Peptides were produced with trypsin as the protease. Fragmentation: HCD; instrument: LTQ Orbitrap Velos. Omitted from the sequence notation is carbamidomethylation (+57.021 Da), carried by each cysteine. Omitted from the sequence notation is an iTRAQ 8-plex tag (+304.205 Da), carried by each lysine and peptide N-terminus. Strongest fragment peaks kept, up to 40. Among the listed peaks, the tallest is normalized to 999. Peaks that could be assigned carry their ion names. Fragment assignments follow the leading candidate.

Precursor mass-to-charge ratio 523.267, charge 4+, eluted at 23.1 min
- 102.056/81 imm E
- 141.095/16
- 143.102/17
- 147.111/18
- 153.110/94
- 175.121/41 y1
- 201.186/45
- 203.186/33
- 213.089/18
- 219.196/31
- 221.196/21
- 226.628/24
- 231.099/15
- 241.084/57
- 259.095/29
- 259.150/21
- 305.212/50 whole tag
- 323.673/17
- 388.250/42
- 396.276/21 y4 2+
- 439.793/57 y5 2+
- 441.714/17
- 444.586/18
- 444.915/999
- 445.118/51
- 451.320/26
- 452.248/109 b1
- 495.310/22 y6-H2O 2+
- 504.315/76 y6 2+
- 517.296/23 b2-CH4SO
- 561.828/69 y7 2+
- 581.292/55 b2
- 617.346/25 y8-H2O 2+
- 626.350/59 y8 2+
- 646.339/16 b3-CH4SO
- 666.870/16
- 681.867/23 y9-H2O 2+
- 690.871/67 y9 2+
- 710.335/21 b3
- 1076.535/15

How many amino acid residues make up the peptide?
12 amino acid residues.

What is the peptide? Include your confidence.
M[Oxidation]EEEEDESALKR - very strong, 99%